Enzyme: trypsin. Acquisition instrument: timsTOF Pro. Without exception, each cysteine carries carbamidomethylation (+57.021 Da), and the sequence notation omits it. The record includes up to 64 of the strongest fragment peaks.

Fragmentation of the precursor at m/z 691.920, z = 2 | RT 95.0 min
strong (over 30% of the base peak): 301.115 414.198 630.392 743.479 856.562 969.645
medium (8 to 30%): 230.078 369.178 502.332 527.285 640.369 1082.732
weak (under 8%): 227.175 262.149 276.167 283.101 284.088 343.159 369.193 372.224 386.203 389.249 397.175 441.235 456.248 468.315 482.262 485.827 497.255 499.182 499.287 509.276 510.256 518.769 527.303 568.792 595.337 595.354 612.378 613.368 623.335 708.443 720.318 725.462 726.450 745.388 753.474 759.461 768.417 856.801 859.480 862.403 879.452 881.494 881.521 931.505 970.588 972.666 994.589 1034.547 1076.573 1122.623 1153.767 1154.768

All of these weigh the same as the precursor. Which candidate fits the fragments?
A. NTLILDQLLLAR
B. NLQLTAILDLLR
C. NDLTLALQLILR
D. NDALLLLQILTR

Best fit: D
Looking at matched b and y ions, we get 0 for A, 0 for B, 3 for C and 16 for D.

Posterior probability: 99%
Peak annotations: 276.167 y2 | 389.249 y3 | 502.332 y4 | 630.392 y5 | 743.479 y6 | 856.562 y7 | 969.645 y8 | 1082.732 y9 | 1153.767 y10 | 230.078 b2 | 301.115 b3 | 414.198 b4 | 527.285 b5 | 640.369 b6 | 881.521 b8 | 994.589 b9 | 372.224 y3-NH3 | 612.378 y5-H2O | 613.368 y5-NH3 | 725.462 y6-H2O | 726.450 y6-NH3 | 283.101 b3-H2O | 284.088 b3-NH3 | 397.175 b4-NH3 | 509.276 b5-H2O | 510.256 b5-NH3 | 623.335 b6-NH3 | 386.203 a4 | 499.287 a5 | 227.175 LL internal | 1154.768 y10 13C